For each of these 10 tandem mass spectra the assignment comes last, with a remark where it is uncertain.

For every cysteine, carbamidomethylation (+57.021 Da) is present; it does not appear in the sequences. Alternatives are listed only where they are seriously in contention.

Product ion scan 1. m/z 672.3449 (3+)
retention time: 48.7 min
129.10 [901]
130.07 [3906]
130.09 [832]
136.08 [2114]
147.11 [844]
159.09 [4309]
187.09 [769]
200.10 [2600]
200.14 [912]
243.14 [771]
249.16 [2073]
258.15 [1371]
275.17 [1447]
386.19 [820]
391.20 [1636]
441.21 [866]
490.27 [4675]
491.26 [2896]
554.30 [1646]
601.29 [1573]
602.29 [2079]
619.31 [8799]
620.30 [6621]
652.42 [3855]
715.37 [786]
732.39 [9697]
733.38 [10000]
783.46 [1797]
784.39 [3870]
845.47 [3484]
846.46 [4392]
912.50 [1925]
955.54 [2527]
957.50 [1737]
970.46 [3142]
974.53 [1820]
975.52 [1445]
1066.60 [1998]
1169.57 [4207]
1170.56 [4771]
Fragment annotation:
- y1 +K, 147.11
- y2 +Q, 275.17
- y4 +SQ[+0.9840], 491.26
- y5 +E, 620.30
- y6 +L, 733.38
- y7 +L, 846.46
- y8 +Q, 974.53
- b5, 554.30
- b7 +TE, 784.39
- b8 +W, 970.46
- b10 +AQ, 1169.57
- y1-18, 129.10
- y1-17, 130.09
- y2-17, 258.15
- y5-18, 602.29
- y6-18, 715.37
- y8-17, 957.50
- internal AQ, 200.10
- internal LE, 243.14
- internal WAQ, 386.19
- internal PQSQ, 441.21
- imm(W), 159.09
- b10 13C, 1170.56
Candidate peptides: {"LPQSQTEWAQLLESQ[+0.9840]QK": 0.85, "LPQSQTEWAQ[+0.9840]LLESQQK": 0.10}
Same sequence; the site is what is uncertain.

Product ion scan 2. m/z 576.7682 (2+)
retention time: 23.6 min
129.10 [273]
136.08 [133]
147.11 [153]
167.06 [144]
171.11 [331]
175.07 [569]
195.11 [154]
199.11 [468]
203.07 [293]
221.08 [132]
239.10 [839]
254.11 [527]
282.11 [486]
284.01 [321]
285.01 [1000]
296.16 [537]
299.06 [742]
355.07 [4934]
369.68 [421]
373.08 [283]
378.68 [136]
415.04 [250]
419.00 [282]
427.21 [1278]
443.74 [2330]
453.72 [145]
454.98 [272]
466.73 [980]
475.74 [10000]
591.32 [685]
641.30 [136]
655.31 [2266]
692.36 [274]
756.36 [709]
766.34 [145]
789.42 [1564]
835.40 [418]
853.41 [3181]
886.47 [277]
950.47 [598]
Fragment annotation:
- y1 +K, 147.11
- y5, 655.31
- y6 +T, 756.36
- y6^2, 378.68
- y7 +P, 853.41
- y7^2, 427.21
- y8 +P, 950.47
- y8^2, 475.74
- b2 +DS, 203.07
- y1-18, 129.10
- y5-64, 591.32
- y6-64, 692.36
- y6-18^2, 369.68
- y7-64, 789.42
- y7-18, 835.40
- y8-64, 886.47
- y8-64^2, 443.74
- y8-18^2, 466.73
- b3-18, 282.11
- a2, 175.07
- internal PT-28, 171.11
- internal PP, 195.11
- internal PT, 199.11
- internal PPT, 296.16
- internal PPTPTM[+15.9949], 641.30
- imm(Y), 136.08
Candidate peptides: {"DSPPTPTM[+15.9949]YK": 0.99}

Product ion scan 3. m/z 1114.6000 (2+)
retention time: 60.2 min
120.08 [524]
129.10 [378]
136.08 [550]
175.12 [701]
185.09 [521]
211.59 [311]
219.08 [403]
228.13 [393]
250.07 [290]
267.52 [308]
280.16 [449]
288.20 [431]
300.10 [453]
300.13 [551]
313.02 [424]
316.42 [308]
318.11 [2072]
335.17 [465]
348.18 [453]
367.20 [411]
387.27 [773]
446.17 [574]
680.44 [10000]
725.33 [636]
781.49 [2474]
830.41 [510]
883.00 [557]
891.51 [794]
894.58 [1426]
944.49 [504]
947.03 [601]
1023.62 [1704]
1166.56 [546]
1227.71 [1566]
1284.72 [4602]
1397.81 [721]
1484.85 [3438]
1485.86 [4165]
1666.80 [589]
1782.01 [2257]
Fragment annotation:
- y1 +R, 175.12
- y2 +L, 288.20
- y3 +V, 387.27
- y6 +PPV, 680.44
- y7 +T, 781.49
- y8 +I, 894.58
- y9 +E, 1023.62
- y11 +GF, 1227.71
- y12 +G, 1284.72
- y13 +L, 1397.81
- y14 +S, 1484.85
- y17 +PTV, 1782.01
- y17^2, 891.51
- b2 +MS, 219.08
- y17-17^2, 883.00
- y18-18^2, 947.03
- b3-18, 300.13
- internal LGG, 228.13
- imm(F), 120.08
- y14 13C, 1485.86
Candidate peptides: {"MSVQ[+0.9840]PTVSLGGFEITPPVVLR": 0.90, "MSVQPTVSLGGFEITPPVVLR via the M+1 peak": 0.10}
A deamidated peptide is hard to tell from a heavier isotope of the unmodified one.

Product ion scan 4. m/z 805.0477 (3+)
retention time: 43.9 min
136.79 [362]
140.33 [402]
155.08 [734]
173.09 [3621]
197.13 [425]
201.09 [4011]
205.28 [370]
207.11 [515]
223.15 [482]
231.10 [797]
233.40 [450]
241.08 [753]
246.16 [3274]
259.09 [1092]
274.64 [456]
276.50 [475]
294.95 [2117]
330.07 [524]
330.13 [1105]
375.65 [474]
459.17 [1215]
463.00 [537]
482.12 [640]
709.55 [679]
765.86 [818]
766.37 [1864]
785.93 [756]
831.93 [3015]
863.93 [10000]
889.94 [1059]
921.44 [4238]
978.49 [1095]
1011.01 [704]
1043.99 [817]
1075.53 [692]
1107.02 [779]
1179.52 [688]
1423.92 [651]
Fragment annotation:
- y2 +AR, 246.16
- y10, 1179.52
- y13^2 +TLH, 765.86
- y15^2 +PV, 863.93
- y16^2 +D, 921.44
- y19^2 +EEL, 1107.02
- b2 +AE, 201.09
- b3 +E, 330.13
- b4 +E, 459.17
- y15-64^2, 831.93
- a2, 173.09
- internal PV, 197.13
- internal EE-28, 231.10
- internal EE-18, 241.08
- internal EE, 259.09
Candidate peptides: {"AEEELDPVTLHNQALM[+15.9949]NMDAR": 0.60, "AEEELDPVTLHNQALMNM[+15.9949]DAR": 0.30}
Same sequence; the site is what is uncertain.

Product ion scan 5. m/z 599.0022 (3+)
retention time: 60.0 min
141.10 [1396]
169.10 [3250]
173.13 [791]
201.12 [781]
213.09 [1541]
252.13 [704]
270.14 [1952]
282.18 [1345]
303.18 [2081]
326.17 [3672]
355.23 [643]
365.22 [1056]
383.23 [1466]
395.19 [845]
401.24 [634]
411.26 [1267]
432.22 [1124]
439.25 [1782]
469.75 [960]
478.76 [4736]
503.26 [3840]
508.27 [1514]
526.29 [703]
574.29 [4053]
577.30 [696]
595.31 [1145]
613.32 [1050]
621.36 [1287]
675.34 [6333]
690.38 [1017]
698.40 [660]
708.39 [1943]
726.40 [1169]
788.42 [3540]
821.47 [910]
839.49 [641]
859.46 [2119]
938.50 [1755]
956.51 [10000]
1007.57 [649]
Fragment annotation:
- y2 +QR, 303.18
- y3 +E, 432.22
- y4 +A, 503.26
- y4^2, 252.13
- y5 +A, 574.29
- y6 +T, 675.34
- y7 +L, 788.42
- y8 +A, 859.46
- y9 +P, 956.51
- y9^2, 478.76
- b2 +LS, 201.12
- b4 +SL, 401.24
- b6 +PD, 613.32
- b7 +L, 726.40
- b8 +I, 839.49
- b10 +PA, 1007.57
- y9-18, 938.50
- y9-18^2, 469.75
- b3-18, 270.14
- b4-18, 383.23
- b6-18, 595.31
- b7-18, 708.39
- b8-18, 821.47
- a2, 173.13
- a7, 698.40
- internal PA-28, 141.10
- internal PA, 169.10
- internal PD, 213.09
- internal IPA, 282.18
- internal LPD, 326.17
- internal LPDL, 439.25
Candidate peptides: {"LSSLPDLIPALTAAEQR": 0.99}

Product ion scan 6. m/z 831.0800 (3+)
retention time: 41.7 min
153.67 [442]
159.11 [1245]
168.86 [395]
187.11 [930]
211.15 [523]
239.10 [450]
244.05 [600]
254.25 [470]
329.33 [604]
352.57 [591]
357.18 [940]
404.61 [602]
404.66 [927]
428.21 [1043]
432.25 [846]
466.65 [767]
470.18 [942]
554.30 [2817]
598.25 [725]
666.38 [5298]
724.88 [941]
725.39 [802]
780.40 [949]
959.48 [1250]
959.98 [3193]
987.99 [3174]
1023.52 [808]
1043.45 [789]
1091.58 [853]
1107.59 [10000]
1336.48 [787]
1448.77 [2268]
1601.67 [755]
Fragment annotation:
- y4, 432.25
- y6 +PH, 666.38
- y11, 1107.59
- y11^2, 554.30
- y14 +PLM, 1448.77
- y14^2, 724.88
- y18^2, 959.48
- y19^2 +G, 987.99
- y20^2 +A, 1023.52
- b2 +SV, 187.11
- b11, 1043.45
- y15-17^2, 780.40
- b4-18, 357.18
- b5-18, 428.21
- a2, 159.11
- internal PEDQ, 470.18
Candidate peptides: {"SVSTAAGPEDQPLMPTGSVPHSGLR": 0.90}

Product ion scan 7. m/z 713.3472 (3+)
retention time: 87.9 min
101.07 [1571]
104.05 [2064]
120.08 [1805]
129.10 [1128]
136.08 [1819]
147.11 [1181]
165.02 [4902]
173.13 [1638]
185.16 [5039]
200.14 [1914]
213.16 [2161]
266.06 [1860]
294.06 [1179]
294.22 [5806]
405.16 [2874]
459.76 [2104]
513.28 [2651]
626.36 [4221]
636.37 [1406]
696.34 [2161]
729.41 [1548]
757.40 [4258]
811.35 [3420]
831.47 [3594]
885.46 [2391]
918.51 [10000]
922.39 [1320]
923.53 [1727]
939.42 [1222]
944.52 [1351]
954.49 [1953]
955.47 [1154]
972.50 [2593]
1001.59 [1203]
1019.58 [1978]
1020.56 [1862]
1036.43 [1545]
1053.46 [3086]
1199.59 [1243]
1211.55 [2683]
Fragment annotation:
- y1 +K, 147.11
- y6, 696.34
- y7 +D, 811.35
- y8 +Q, 939.42
- y9 +N, 1053.46
- b4, 513.28
- b5 +L, 626.36
- b6 +M, 757.40
- b7 +Q, 885.46
- b8 +S, 972.50
- y1-18, 129.10
- y8-17, 922.39
- y9-17, 1036.43
- b8-18, 954.49
- b8-17, 955.47
- a6, 729.41
- imm(Q), 101.07
- imm(M), 104.05
- imm(F), 120.08
Candidate peptides: {"IRNELMQSLNQDSNSNFK": 0.99}

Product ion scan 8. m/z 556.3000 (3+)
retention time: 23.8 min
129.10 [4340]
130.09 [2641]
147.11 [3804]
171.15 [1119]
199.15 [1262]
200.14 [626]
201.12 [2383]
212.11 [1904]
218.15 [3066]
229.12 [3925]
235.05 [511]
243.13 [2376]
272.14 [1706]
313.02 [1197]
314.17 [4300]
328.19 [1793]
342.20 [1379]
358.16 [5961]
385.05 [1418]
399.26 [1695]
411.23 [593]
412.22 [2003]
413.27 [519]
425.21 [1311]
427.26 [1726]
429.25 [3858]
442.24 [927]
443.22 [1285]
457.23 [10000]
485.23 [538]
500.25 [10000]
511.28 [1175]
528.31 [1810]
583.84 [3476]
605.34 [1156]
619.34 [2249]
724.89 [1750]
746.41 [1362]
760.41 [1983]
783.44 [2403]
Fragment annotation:
- y1 +K, 147.11
- y2 +A, 218.15
- y4 +PN, 429.25
- y5 +V, 528.31
- y8 +PGT, 783.44
- y11^2 +INR, 583.84
- b2 +RD, 272.14
- b4 +LD, 500.25
- b7^2 +INR, 442.24
- b11^2, 619.34
- b13^2 +PN, 724.89
- b14^2 +A, 760.41
- y1-18, 129.10
- y1-17, 130.09
- y2-18, 200.14
- y2-17, 201.12
- y4-18, 411.23
- y4-17, 412.22
- y5-17, 511.28
- y14-18^2, 746.41
- internal PN, 212.11
- internal DL, 229.12
- internal LDI, 342.20
- internal DLDI, 457.23
Candidate peptides: {"RDLDINRPGTVPNAK via the M+1 peak": 0.90}

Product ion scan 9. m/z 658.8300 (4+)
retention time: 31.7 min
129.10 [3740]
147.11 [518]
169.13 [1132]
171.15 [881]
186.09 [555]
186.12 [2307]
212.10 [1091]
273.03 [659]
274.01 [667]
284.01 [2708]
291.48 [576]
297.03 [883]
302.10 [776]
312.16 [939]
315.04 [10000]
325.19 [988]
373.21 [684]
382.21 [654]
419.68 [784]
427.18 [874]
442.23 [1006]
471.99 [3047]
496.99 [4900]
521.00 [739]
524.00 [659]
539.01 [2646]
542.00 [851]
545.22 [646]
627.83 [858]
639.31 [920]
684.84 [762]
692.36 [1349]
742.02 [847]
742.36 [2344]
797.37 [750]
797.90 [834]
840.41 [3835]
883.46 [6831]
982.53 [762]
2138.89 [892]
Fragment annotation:
- y1 +K, 147.11
- y3 +PE, 373.21
- y7, 883.46
- y7^2, 442.23
- y8 +V, 982.53
- y12^2, 684.84
- y13^2 +D, 742.36
- y15^2 +PV, 840.41
- b2 +GK, 186.12
- y1-18, 129.10
- internal DDA, 302.10
- internal PVD, 312.16
- internal QPV, 325.19
- internal PVDD, 427.18
Candidate peptides: {"GKPN[+0.9840]IGQEQPVDDAAEVPQREPEK": 0.35, "GKPNIGQ[+0.9840]EQPVDDAAEVPQREPEK": 0.30, "GKPNIGQEQ[+0.9840]PVDDAAEVPQREPEK": 0.20, "GKPNIGQEQPVDDAAEVPQREPEK via the M+1 peak": 0.05}

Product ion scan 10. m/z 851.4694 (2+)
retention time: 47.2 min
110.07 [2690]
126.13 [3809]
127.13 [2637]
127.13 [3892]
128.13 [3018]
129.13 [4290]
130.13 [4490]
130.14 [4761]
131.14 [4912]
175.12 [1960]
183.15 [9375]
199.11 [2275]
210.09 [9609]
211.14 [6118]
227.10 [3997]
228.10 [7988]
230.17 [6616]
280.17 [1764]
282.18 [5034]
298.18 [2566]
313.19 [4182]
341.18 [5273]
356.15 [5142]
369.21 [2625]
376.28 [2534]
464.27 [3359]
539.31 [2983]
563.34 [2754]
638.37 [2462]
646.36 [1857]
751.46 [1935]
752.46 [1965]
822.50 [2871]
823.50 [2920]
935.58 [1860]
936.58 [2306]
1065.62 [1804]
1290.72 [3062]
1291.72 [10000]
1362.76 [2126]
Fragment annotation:
- y1 +R, 175.12
- y4 +HNL, 539.31
- y5 +V, 638.37
- y6 +L, 751.46
- y7 +A, 822.50
- y8 +L, 935.58
- y11 +PEE, 1290.72
- b2 +[+43.0058]-SP, 228.10
- b3 +I, 341.18
- b2-18, 210.09
- a3, 313.19
- internal PIA, 282.18
- internal PEE, 356.15
- imm(H), 110.07
- y7 13C, 823.50
Candidate peptides: {"[+43.0058]-SPIAPEELALVHNLR": 0.99}

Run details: The sample was prepared from Homo sapiens. The proteins had been digested by trypsin. Ion dissociation was performed by HCD.